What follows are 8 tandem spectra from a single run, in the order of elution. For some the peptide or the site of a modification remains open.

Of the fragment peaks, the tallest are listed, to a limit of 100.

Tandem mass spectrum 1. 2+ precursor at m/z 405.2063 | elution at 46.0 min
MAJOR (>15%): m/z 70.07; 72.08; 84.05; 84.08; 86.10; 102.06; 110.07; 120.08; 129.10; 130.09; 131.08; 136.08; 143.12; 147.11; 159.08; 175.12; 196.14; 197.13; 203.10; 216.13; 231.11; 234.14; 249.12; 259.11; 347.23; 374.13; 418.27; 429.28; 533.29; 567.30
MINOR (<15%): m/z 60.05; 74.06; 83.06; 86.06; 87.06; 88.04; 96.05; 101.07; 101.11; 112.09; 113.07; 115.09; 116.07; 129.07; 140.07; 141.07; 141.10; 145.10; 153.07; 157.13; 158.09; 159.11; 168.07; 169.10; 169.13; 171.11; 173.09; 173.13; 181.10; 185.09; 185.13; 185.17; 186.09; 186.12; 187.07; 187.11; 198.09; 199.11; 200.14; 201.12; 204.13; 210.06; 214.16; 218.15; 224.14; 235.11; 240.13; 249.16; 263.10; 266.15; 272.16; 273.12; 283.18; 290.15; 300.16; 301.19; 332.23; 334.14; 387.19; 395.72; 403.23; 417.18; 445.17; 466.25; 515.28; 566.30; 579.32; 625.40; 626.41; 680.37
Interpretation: unknown

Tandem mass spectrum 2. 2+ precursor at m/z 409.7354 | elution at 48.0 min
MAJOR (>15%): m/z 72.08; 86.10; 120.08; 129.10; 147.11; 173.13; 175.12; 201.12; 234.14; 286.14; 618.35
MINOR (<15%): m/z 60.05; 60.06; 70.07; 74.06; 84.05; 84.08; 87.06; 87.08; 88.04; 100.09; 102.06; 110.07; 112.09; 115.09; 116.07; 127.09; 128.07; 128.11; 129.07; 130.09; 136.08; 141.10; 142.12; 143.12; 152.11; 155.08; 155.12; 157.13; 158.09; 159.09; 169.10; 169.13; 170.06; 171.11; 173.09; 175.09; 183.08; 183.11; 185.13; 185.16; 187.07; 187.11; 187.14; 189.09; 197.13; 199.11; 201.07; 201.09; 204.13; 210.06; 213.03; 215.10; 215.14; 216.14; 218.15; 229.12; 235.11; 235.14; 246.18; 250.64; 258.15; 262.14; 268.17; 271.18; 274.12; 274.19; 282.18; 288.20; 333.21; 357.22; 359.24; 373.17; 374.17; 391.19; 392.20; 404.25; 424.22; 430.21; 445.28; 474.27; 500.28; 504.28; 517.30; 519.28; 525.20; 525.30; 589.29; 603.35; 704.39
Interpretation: SIVDAVSK
Confidence: fairly high, 95%
Monoisotopic mass: 817.4545 Da
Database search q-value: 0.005
Protein: Major facilitator superfamily (MFS) profile domain-containing protein (mct-3, Q93896)
Peaks accounted for:
a1	60.05
imm V	72.08
imm K-NH3	84.08
imm L/I	86.10
imm D	88.04
y1-H2O	129.10
y1-NH3	130.09
internal AV-CO	143.12
y1	147.11
internal VS-H2O	169.10
internal AV	171.11
a2	173.13
b2-H2O	183.11
internal DA	187.07
internal VS	187.11
b2	201.12
internal VD	215.10
y2-H2O	216.14
y2	234.14
internal AVS	258.15
b3-H2O	282.18
internal VDA	286.14
y3	333.21
y7-H2O++	357.22
internal DAVS	373.17
y4	404.25
y5	519.28
y6	618.35

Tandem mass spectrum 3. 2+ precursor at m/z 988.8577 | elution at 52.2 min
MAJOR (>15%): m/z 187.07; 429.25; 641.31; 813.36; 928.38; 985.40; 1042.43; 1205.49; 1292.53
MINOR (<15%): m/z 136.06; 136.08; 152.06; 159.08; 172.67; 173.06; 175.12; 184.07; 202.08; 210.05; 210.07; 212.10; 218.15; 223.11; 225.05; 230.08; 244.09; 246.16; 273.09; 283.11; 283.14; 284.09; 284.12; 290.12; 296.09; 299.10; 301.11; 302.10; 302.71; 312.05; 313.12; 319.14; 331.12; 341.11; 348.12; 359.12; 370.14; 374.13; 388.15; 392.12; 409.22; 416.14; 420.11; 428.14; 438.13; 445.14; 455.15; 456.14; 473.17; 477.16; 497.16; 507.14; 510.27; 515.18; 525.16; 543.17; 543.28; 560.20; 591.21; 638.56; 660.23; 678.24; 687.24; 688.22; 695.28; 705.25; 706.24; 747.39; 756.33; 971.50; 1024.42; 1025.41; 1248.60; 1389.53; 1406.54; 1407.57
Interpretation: no peptide assigned

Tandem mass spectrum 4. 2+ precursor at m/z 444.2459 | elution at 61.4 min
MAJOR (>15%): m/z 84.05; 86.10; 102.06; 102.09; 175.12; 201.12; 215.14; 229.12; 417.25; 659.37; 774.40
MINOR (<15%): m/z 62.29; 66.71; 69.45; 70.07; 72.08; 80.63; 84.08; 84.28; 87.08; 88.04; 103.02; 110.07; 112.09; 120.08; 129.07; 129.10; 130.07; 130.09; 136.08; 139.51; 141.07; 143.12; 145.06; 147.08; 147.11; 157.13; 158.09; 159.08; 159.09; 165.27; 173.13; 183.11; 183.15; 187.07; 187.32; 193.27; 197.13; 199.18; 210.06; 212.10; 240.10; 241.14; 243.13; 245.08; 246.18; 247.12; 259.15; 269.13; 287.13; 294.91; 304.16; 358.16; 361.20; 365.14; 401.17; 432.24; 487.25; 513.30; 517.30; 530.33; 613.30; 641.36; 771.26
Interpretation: LDEILER
Confidence: fairly high, 95%
Monoisotopic mass: 886.4760 Da
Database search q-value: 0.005
Peaks accounted for:
imm E-H2O	84.05
imm L/I	86.10
imm D	88.04
imm E	102.06
imm R-NH3	112.09
y1-NH3	158.09
y1	175.12
a2	201.12
internal EI-CO	215.14
b2	229.12
internal EI	243.13
internal DE	245.08
y2-NH3	287.13
y2	304.16
b3	358.16
y3	417.25
y4-NH3	513.30
y4	530.33
y5-H2O	641.36
y5	659.37
y6	774.40

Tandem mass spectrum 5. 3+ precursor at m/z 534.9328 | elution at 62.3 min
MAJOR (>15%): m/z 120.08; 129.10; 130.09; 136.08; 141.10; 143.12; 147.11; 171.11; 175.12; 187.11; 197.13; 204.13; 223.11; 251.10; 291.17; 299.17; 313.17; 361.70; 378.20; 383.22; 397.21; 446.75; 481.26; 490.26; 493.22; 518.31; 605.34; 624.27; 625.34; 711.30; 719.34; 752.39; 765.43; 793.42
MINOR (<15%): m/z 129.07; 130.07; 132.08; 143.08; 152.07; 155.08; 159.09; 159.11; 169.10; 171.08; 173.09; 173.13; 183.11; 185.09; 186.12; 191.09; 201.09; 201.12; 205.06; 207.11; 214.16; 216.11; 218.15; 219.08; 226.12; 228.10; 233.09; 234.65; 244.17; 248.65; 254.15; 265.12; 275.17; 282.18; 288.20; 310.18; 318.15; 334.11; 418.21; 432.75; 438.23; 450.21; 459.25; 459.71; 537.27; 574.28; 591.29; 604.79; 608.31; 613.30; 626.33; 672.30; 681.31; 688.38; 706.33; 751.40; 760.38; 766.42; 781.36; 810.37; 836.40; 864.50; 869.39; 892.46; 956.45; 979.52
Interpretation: no reliable match

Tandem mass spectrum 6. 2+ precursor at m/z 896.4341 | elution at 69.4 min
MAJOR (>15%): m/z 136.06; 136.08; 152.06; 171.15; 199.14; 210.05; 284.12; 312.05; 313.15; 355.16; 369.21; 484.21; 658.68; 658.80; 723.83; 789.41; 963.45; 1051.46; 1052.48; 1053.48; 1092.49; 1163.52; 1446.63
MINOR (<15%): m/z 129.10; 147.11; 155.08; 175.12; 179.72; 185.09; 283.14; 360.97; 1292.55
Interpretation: VVFPGEAEPQSSSTNSR
Confidence: fairly high, 90%
Monoisotopic mass: 1790.8435 Da
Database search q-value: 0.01
Protein: Uncharacterized protein B0303.14 (B0303.14, P34263)
Peaks accounted for:
a2	171.15
y1	175.12
b2	199.14
internal PGE	284.12
internal PQS	313.15
internal EPQ	355.16
internal PGEAE	484.21
y14++	723.83
y9	963.45
y10	1092.49
y11	1163.52
y12	1292.55
y14	1446.63

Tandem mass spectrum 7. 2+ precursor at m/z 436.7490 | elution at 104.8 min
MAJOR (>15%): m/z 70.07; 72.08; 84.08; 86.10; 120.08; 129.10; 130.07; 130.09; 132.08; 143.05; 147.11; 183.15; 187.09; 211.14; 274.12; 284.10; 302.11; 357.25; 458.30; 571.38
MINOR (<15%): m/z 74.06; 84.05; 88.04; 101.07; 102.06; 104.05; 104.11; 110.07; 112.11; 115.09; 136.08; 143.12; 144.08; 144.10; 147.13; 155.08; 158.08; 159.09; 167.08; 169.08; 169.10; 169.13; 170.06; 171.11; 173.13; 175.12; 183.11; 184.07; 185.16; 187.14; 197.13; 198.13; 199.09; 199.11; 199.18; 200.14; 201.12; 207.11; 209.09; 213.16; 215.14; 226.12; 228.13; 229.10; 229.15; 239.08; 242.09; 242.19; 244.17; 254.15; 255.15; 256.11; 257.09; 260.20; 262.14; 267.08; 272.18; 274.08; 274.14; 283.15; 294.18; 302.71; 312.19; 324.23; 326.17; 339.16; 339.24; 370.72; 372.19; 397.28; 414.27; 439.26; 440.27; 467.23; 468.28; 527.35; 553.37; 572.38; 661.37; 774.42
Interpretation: DWITPLK
Confidence: fairly high, 85%
Monoisotopic mass: 871.4804 Da
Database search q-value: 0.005
Protein: Integrin alpha ina-1 (ina-1, Q03600)
Peaks accounted for:
imm P	70.07
imm T	74.06
imm K-NH3	84.08
imm L/I	86.10
a1	88.04
y1-H2O	129.10
y1-NH3	130.09
y1	147.11
imm W	159.09
internal TP-CO	171.11
internal PL-CO	183.15
internal IT-CO	187.14
internal IT-H2O	197.13
internal TP	199.11
internal PL	211.14
internal IT	215.14
y2-H2O	242.19
y2	260.20
a2	274.12
b2-H2O	284.10
internal ITP-H2O	294.18
b2	302.11
internal ITP	312.19
y3-H2O	339.24
y3	357.25
y6-NH3++	370.72
y4	458.30
y5-H2O	553.37
y5	571.38

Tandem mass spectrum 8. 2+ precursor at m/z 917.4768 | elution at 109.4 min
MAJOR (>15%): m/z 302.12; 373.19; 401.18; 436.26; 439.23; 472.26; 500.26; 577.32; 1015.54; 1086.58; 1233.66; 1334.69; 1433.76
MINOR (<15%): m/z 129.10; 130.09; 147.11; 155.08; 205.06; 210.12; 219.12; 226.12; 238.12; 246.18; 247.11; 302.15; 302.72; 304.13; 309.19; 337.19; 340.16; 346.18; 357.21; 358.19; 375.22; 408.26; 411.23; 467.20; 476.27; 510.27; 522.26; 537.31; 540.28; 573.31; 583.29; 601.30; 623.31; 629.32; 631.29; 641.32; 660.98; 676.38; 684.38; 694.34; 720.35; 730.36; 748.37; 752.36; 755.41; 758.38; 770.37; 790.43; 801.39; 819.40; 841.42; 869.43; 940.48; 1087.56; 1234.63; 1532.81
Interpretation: unknown

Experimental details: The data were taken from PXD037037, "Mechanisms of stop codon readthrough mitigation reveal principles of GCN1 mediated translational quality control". The study's record names Caenorhabditis elegans and Homo sapiens. Protease: trypsin. Run on Q Exactive HF, fragmented with HCD.